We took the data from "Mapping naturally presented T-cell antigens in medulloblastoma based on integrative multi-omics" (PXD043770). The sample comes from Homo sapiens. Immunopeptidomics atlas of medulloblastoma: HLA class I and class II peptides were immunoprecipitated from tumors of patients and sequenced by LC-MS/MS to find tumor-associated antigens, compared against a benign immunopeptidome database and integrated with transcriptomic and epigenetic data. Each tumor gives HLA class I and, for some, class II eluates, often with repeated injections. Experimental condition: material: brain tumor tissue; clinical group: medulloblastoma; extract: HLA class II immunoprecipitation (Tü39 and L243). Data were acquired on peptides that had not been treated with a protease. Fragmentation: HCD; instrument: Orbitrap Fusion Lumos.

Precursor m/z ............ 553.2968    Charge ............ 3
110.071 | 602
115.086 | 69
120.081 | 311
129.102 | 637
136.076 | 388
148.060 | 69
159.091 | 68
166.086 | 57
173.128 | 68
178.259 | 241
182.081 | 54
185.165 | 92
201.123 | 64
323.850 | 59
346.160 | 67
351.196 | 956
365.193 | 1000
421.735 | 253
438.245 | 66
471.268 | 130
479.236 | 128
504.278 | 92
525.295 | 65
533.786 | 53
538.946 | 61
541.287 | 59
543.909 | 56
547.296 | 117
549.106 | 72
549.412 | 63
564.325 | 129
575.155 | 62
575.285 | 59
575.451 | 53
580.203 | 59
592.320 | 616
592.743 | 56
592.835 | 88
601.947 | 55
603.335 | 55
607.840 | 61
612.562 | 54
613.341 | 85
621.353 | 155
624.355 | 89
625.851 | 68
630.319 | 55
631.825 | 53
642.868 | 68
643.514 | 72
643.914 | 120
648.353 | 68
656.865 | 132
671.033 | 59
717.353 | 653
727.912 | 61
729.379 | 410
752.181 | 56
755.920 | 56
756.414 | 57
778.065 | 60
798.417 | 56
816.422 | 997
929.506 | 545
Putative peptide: [-17.0265]-QPRNLHLVSRQPTE 99%
Modified residues: cyclisation to pyroglutamate on the N-terminus
Calculated monoisotopic mass: 1656.8696 Da
Intensity explained: 55%
Cleavages seen: 10 of 13
Species: Homo sapiens
Observed mass: 1656.869 Da
Residues whose order the peaks leave open: Q1-R3, P12-T13
Matched peaks: 148.06 [y1+], 346.16 [y3+], 630.32 [y5+], 717.35 [y6+], 816.42 [y7+], 929.51 [y8+], 533.79 [y9++], 365.19 [b3+], 479.24 [b4+], 592.32 [b5+], 729.38 [b6+], 421.74 [b7++], 471.27 [b8++], 592.84 [b10++], 656.87 [b11++], 755.92 [b13++], 798.42 [y7-H2O+], 648.35 [b11-NH3++], 564.33 [a5+], 547.30 [precursor-H2O+++], 110.07 [H immonium]